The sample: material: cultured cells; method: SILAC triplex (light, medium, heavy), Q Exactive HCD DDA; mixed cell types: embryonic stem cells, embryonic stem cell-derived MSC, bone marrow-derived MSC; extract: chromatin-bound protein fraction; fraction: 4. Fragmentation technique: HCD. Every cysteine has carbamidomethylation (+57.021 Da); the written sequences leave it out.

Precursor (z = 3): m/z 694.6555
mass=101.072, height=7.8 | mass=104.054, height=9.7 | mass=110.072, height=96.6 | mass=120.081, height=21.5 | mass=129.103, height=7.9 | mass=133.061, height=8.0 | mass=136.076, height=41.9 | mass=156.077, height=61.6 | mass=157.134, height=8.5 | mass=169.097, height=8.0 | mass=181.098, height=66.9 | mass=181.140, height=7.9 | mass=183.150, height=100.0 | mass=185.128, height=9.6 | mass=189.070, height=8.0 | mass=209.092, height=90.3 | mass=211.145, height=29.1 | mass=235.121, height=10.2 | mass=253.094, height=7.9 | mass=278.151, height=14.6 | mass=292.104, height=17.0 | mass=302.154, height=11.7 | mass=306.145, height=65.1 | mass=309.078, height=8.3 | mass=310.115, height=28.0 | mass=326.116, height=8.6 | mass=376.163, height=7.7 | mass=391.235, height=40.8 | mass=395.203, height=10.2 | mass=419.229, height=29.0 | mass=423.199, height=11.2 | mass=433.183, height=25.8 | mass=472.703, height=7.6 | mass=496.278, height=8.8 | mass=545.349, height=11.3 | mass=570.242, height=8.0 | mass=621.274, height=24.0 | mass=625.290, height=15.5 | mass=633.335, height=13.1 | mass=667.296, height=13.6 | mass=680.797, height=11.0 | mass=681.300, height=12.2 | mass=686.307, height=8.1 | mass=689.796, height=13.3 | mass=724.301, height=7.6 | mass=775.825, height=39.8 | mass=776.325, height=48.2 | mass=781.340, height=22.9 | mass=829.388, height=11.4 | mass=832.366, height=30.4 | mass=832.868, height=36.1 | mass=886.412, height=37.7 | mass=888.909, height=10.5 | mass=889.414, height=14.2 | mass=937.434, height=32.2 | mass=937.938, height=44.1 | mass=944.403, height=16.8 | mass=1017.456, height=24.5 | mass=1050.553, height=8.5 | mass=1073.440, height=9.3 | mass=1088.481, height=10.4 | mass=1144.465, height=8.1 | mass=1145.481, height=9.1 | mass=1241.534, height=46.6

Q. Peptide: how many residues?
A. 20 residues in total.

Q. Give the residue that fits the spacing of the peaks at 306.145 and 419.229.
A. The gap is 113.084, which matches leucine or isoleucine (L/I), residue mass 113.084.

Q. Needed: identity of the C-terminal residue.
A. Histidine, i.e. H.

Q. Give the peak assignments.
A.
156.077 → y1 +H
376.163 → y3 +GY
433.183 → y4 +G
570.242 → y5 +H
667.296 → y6 +P
781.340 → y8 +GG
944.403 → y9 +Y
472.703 → y9++
1073.440 → y10 +E
1241.534 → y12 +PA
621.274 → y12++
689.796 → y13++ +H
775.825 → y15++ +GD
832.366 → y16++ +L
888.909 → y17++ +L
937.434 → y18++ +P
625.290 → y18+++
209.092 → b2 +[Gln->pyro-Glu]-QP
306.145 → b3 +P
419.229 → b4 +L
680.797 → y13-H2O++
181.098 → a2
278.151 → a3
391.235 → a4
169.097 → internal PA
183.150 → internal PL-CO
211.145 → internal PL
235.121 → internal HP
253.094 → internal DH
310.115 → internal GDH
423.199 → internal LGDH
496.278 → internal PLLGD
633.335 → internal PLLGDH
101.072 → imm Q
110.072 → imm H
136.076 → imm Y
681.300 → y13-H2O++ iso1
776.325 → y15++ iso1
832.868 → y16++ iso1
889.414 → y17++ iso1
937.938 → y18++ iso1

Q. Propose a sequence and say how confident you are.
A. [Gln->pyro-Glu]-QPPLLGDHPAEYGGPHGGYH (almost certain)